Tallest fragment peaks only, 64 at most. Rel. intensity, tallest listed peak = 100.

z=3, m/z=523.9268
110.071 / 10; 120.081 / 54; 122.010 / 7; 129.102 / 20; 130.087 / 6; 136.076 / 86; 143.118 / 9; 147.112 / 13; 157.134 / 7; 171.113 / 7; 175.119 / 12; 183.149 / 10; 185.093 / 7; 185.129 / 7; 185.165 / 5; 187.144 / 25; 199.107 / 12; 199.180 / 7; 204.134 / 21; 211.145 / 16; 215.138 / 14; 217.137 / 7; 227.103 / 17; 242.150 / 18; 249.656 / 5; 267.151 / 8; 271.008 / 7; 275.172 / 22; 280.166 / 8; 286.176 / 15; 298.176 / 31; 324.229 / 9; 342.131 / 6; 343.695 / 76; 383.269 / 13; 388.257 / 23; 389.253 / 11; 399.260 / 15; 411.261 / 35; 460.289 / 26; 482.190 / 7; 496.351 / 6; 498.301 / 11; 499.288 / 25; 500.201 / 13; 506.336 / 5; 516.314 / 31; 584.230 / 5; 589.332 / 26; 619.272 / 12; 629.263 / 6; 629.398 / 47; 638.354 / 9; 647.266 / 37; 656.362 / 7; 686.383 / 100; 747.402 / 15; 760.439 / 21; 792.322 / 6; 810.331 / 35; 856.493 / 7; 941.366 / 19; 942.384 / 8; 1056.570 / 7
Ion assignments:
y1+ +K 147.11
y2+ +G 204.13
y3+ +A 275.17
y4+ +L 388.26
y5+ +Q 516.31
y6+ +L 629.40
y7+ +M 760.44
b3+ +DPE 342.13
b5+ +TG 500.20
b6+ +F 647.27
b7+ +Y 810.33
b8+ +M 941.37
y1-H2O+ 129.10
y1-NH3+ 130.09
y5-NH3+ 499.29
b5-H2O+ 482.19
b6-H2O+ 629.26
b7-H2O+ 792.32
a2+ 185.09
a6+ 619.27
internal-LA-CO 157.13
internal-LA 185.13
internal-PE-CO 199.11
internal-PE 227.10
internal-LQ 242.15
imm. F 120.08
imm. Y 136.08
Matches:
1. DPETGFYMLQLAGK, secure, 99%
Chemical formula: C71H108N16O22S
Share of listed intensity explained: 49%
Backbone bonds with an ion: 10 of 13
Precursor neutral mass: 1568.759 Da
Further peaks fit a co-eluting peptide: TIAIIAEGIPEALTR [z=3] - y1+ 175.12, b2+ 215.14, b3+ 286.18, y3+ 389.25, b4+ 399.26, y4+ 460.29, y5+ 589.33, y6+ 686.38, y8+ 856.49, y10+ 1056.57

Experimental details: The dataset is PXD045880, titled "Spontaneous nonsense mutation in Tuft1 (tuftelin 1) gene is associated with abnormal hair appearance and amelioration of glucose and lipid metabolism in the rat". Material from Rattus norvegicus was analysed. Sample details: strain: BXH6 recombinant inbred; material: liver; genotype: Tuft1 nonsense mutant. Digestion protease: trypsin. For these measurements the instrument was Orbitrap Exploris 480 and fragmentation was done by HCD.